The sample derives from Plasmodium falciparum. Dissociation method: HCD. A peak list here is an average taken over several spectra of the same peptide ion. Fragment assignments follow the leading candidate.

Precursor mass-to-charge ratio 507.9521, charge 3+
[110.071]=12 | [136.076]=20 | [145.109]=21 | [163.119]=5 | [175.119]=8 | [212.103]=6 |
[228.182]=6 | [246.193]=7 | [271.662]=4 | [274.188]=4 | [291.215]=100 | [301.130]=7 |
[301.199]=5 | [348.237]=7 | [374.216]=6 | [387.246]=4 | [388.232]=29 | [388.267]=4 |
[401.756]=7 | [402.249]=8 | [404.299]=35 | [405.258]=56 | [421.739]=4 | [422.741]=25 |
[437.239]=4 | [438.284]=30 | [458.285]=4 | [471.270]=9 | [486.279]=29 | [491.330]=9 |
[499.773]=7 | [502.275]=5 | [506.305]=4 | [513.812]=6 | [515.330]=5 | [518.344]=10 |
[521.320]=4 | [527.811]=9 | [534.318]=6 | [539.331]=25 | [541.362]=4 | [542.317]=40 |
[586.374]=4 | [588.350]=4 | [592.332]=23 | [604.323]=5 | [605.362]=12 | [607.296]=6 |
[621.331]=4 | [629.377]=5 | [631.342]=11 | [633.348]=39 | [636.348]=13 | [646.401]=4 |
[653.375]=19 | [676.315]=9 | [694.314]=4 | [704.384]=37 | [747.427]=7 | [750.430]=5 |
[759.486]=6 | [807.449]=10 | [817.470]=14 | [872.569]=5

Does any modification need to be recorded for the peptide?
Yes - an iTRAQ 4-plex tag on the N-terminus and an iTRAQ 4-plex tag on K10.

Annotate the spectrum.
110.071 Imm-H, 136.076 Imm-Y, 145.109 cleaved tag, 271.662 y3++, 274.188 y1-NH3, 291.215 y1, 301.130 int(YH), 387.246 y2-H2O, 388.232 y2-NH3, 405.258 y2, 458.285 a3, 486.279 b3, 502.275 precursor-NH3+++, 542.317 y3, 633.348 b4, 704.384 b5, 817.470 b6

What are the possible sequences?
[iTRAQ4plex]-INNFALYHNK[iTRAQ4plex]
Reliability: near certain
Competing matches: none

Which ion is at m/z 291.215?
The annotation at m/z 291.215 is y1, which stands for the last residue (K), charge 1+.

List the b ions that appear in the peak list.
b3, b4, b5 and b6.

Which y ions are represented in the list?
y1, y2 and y3.